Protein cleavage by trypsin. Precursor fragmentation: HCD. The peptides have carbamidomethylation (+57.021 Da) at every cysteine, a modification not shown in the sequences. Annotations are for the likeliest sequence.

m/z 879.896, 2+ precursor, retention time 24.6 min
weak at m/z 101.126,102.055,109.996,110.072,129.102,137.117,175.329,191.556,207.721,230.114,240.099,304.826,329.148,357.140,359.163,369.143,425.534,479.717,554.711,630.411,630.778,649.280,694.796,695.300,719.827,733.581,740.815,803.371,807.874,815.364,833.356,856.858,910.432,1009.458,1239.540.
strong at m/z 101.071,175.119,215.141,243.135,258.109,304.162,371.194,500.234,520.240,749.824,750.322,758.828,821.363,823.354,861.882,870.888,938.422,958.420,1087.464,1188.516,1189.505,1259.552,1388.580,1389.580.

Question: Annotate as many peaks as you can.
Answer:
750.322 y6
958.420 y8
821.363 y7
1188.516 y10
758.828 y13²⁺
870.888 precursor-H2O²⁺
1087.464 y9
258.109 internal Q(deam)Q
304.162 y2
1259.552 y11
175.119 y1
749.824 y13-H2O²⁺
243.135 b2
520.240 y4
938.422 b8
1389.580 y12 M+1
823.354 y14²⁺
371.194 b3
1388.580 y12
215.141 a2
500.234 b4
101.071 immonium Q
1239.540 b11
329.148 internal QEA
649.280 y5
1009.458 b9
102.055 immonium E
695.300 y12²⁺ M+1
694.796 y12²⁺
479.717 y8²⁺
910.432 a8
230.114 internal Q(deam)Q-CO
110.072 immonium H

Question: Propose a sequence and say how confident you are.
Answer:
1. LQ(deam)QEATEHATESEER (confidence 99%)

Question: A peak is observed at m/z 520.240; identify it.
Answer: It is y4 at m/z 520.240: the last 4 residues (SEER), charge 1+.

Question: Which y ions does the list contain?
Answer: y1, y2, y4, y5, y6, y7, y8, y9, y10, y11, y12, y13 and y14.